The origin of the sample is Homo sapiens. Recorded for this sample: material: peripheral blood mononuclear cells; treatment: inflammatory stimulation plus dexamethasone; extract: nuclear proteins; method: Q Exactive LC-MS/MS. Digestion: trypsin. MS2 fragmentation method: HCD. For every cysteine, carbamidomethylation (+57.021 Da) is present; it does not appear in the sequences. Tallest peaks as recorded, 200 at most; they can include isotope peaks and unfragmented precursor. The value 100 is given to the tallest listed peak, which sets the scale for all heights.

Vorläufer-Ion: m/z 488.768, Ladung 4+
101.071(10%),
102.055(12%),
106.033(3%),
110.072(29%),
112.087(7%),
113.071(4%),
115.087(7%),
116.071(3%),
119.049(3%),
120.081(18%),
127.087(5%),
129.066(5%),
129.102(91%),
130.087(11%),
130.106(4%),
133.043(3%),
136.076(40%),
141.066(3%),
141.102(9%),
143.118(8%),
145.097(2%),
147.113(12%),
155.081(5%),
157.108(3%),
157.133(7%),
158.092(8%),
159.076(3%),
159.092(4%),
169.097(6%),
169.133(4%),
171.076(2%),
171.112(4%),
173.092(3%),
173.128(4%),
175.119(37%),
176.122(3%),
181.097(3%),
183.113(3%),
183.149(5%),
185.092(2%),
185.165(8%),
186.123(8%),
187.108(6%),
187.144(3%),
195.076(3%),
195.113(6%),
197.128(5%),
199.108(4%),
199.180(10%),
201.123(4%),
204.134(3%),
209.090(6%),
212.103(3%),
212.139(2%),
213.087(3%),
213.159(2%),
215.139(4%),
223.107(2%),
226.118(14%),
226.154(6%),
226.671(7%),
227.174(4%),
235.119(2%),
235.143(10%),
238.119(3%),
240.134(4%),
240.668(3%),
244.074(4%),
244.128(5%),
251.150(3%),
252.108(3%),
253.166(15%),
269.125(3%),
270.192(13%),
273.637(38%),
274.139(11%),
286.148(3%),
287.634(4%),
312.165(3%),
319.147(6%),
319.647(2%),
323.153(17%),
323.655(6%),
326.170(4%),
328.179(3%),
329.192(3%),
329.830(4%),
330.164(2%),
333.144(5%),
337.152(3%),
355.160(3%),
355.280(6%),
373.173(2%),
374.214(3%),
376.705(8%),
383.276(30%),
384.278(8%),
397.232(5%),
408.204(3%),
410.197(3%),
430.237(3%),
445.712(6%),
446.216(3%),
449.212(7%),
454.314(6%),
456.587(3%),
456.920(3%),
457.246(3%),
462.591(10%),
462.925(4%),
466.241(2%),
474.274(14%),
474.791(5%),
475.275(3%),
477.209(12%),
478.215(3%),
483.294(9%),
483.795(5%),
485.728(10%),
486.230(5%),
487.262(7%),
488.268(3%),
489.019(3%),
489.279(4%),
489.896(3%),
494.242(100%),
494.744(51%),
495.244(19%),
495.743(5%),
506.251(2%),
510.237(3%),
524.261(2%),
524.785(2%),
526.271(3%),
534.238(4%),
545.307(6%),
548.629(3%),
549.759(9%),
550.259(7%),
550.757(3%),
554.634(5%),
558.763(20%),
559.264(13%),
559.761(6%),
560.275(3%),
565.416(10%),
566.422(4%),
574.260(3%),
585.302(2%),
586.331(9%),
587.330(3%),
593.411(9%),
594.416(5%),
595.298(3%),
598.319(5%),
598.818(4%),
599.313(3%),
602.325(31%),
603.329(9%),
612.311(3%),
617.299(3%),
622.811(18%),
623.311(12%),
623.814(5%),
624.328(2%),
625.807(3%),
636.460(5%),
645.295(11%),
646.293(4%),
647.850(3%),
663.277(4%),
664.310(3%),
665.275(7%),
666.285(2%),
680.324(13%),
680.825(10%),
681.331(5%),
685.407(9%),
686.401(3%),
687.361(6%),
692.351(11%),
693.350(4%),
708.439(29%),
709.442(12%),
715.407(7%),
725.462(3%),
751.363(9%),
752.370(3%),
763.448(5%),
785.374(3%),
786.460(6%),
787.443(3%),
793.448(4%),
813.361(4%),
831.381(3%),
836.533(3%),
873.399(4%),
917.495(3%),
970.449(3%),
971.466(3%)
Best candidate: LRLPLDKEPARECAQR
How sure: very high
Formula: C82H142N28O25S | Observed mass: 1951.043 Da | Order not shown by the fragments: L1-R2, R11-C13, A14-Q15
Annotated peaks:
* 101.071 = Imm-Q
* 102.055 = Imm-E
* 112.087 = Imm-R-NH3
* 127.087 = b2-NH3++
* 133.043 = Imm-C(cam)
* 157.108 = y1-H2O
* 158.092 = y1-NH3
* 175.119 = y1
* 176.122 = y1 iso1
* 240.668 = b4++
* 253.166 = b2-NH3
* 270.192 = b2
* 286.148 = y2-NH3
* 326.170 = internal PLD
* 329.830 = y8+++
* 330.164 = y8+++ iso1
* 355.160 = internal DKE-H2O
* 355.280 = a3
* 373.173 = internal DKE
* 374.214 = y3
* 383.276 = b3
* 384.278 = b3 iso1
* 410.197 = y6++
* 445.712 = y7++
* 446.216 = y7++ iso1
* 483.294 = b8++
* 483.795 = b8++ iso1
* 485.728 = y8-NH3++
* 486.230 = y8-NH3++ iso1
* 494.242 = y8++
* 494.744 = y8++ iso1
* 495.244 = y8++ iso2
* 495.743 = y8++ iso3
* 549.759 = y9-H2O++
* 550.259 = y9-H2O++ iso1
* 550.757 = y9-H2O++ iso2
* 558.763 = y9++
* 559.264 = y9++ iso1
* 559.761 = y9++ iso2
* 565.416 = a5
* 566.422 = a5 iso1
* 593.411 = b5
* 594.416 = b5 iso1
* 622.811 = y10++
* 623.311 = y10++ iso1
* 623.814 = y10++ iso2
* 680.324 = y11++
* 680.825 = y11++ iso1
* 681.331 = y11++ iso2
* 708.439 = b6
* 709.442 = b6 iso1
* 836.533 = b7
* 873.399 = y7-NH3
* 970.449 = y8-NH3